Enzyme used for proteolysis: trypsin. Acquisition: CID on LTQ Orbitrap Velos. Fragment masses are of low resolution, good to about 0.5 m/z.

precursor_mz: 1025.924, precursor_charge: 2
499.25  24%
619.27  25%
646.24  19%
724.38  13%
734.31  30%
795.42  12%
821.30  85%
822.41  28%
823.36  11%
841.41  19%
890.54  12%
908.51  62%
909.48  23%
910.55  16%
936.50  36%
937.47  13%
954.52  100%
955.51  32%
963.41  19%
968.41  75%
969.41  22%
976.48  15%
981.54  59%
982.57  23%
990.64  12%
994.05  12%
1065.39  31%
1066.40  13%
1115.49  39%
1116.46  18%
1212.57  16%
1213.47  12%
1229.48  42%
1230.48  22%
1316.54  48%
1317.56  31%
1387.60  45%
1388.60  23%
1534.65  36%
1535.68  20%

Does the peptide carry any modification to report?
Yes, the following: oxidation on M6.

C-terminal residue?
Arginine (R)

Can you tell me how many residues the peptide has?
Peptide length = 18 residues.

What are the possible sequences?
- ESSNVM[Oxidation]ASNFFSDSNDQR, 99%

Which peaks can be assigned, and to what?
b5-H2O 499.25; y5 619.27; b6-H2O 646.24; y6 734.31; y7 821.30; b9 936.50; b9 isotope 937.47; y8 968.41; y8 isotope 969.41; b10-H2O 1065.39; y9 1115.49; y9 isotope 1116.46; b11-H2O or y10-NH3 1212.57; y10 1229.48; y11 1316.54; y12 1387.60; y12 isotope 1388.60; y13 1534.65; y13 isotope 1535.68

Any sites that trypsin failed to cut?
Count: 0.